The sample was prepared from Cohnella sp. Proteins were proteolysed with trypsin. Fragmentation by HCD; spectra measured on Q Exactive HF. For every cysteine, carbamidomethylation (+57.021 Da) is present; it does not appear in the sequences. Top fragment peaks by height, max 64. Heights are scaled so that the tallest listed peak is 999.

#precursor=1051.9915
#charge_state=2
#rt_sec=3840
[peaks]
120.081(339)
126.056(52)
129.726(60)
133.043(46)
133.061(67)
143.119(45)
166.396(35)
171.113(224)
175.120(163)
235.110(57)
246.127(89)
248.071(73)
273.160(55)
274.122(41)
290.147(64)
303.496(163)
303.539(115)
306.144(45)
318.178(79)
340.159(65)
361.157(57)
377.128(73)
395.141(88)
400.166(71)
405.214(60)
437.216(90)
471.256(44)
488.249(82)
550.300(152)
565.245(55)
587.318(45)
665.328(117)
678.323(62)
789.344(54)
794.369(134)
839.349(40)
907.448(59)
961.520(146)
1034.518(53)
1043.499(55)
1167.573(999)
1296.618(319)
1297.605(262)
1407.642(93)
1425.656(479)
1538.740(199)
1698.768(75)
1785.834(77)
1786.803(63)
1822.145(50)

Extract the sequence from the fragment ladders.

The precursor ion (m/z 1051.9915, charge 2+) has a neutral mass of 2101.968 Da.

The y series goes from the C-terminus, and its starting value is water plus a proton (19.018):
y1 175.120: +156.102 = R
y2 290.147: +115.027 = D
y3 437.216: +147.069 = F
y4 550.300: +113.084 = L/I
y5 665.328: +115.028 = D
y6 794.369: +129.041 = E
y7 907.448: +113.079 = L/I
y9 1167.573: +260.125 = a gap consistent with L/I + M(+15.99), or P + Y
y10 1296.618: +129.045 = E
y11 1425.656: +129.038 = E
y12 1538.740: +113.084 = L/I
y13 1698.768: +160.028 = C(+57.02)
From: last y ion; to: whole peptide (MH+); difference: 404.21 = residues left unassigned

b ladder, read from the N-terminal end, beginning with a proton (1.007):
b2 171.113: +170.106 = a gap consistent with A + V, or G + L/I
b3 318.178: +147.065 = F
b4 405.214: +87.036 = S
b5 565.245: +160.031 = C(+57.02)
b6 678.323: +113.078 = L/I

These singly charged ions give only part of the sequence: {170.106}FSCLEE{260.125}LEDLFDR. L is written for L/I.

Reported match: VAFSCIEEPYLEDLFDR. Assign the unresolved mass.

170.106 Da is VA, whose residues add up to 170.106.
260.125 Da is PY, whose residues add up to 260.116.
Whole peptide: calculated 2101.967 Da, measured 2101.968.

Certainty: confident, 99%
Assigned peaks:
175.120	y1
290.147	y2
437.216	y3
550.300	y4
665.328	y5
794.369	y6
907.448	y7
1167.573	y9
1296.618	y10
1425.656	y11
1538.740	y12
1698.768	y13
171.113	b2
318.178	b3
405.214	b4
565.245	b5
678.323	b6
1407.642	y11-H2O
143.119	a2
235.110	internal-FS
246.127	internal-CI-CO
248.071	internal-SC
274.122	internal-CI
306.144	internal-AFS
361.157	internal-SCI
377.128	internal-FSC-H2O
395.141	internal-FSC
120.081	imm F
133.043	imm C(cam)